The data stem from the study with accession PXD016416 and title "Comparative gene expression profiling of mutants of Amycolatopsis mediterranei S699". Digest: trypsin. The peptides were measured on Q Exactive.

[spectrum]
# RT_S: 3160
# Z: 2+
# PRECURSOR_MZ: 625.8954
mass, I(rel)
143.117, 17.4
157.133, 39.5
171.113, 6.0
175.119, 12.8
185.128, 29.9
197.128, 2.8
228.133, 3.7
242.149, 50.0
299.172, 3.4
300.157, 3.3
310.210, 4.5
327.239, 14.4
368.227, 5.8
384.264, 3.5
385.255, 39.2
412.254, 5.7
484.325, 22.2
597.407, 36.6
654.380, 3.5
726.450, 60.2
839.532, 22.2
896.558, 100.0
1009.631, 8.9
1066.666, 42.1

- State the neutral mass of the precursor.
  1249.776 Da, where the mass equals 2 times (m/z − 1.00728).

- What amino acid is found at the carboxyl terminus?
  Residue: arginine (R).

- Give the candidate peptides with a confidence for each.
  - ALGLGLEIVPIR | almost certain

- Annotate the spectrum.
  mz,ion
143.12,int LG-CO
157.13,a_2
171.11,int LG
175.12,y_1
185.13,b_2
197.13,int VP
228.13,int GLG
242.15,b_3
300.16,int GLE
310.21,int IVP
368.23,y_3-NH3
385.26,y_3
412.25,b_5
484.33,y_4
597.41,y_5
654.38,b_7
726.45,y_6
839.53,y_7
896.56,y_8
1009.63,y_9
1066.67,y_10

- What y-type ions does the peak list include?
  y1, y3, y4, y5, y6, y7, y8, y9 and y10.

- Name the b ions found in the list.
  b2, b3, b5 and b7.

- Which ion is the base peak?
  Ion y_8 is the peak at m/z 896.558: the last 8 residues (GLEIVPIR), charge 1+.